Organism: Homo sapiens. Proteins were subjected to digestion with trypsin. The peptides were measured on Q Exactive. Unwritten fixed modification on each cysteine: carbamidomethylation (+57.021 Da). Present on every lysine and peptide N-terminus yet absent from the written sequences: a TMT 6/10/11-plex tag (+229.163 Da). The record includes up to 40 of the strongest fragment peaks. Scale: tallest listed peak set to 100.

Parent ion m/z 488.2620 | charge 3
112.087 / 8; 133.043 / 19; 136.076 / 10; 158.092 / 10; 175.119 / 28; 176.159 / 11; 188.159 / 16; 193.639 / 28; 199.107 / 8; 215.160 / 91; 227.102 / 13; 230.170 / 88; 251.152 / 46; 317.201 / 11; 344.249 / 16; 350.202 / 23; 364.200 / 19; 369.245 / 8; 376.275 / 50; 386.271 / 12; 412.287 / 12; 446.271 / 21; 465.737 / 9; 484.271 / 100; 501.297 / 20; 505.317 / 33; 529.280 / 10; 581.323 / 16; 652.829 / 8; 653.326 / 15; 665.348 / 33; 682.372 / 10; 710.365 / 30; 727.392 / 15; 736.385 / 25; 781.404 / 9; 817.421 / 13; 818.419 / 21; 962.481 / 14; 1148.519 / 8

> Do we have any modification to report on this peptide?
The answer is no.

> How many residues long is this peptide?
Residues: 8.

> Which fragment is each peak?
- 376.275: y1 +K
- 505.317: y2 +E
- 665.348: y3 +C
- 736.385: y4 +A
- 962.481: y6 +PE
- 386.271: b1 +R
- 193.639: b1 2+
- 501.297: b2 +D
- 251.152: b2 2+
- 727.392: b4 +PE
- 364.200: b4 2+
- 484.271: b2-NH3
- 581.323: b3-NH3
- 710.365: b4-NH3
- 781.404: b5-NH3
- 199.107: internal PE-CO
- 227.102: internal PE
- 112.087: imm(R-NH3)
- 133.043: imm(C(cam))
- 230.170: intact tag

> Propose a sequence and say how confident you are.
RDPEACEK, probability 99%

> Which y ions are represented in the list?
y1, y2, y3, y4 and y6.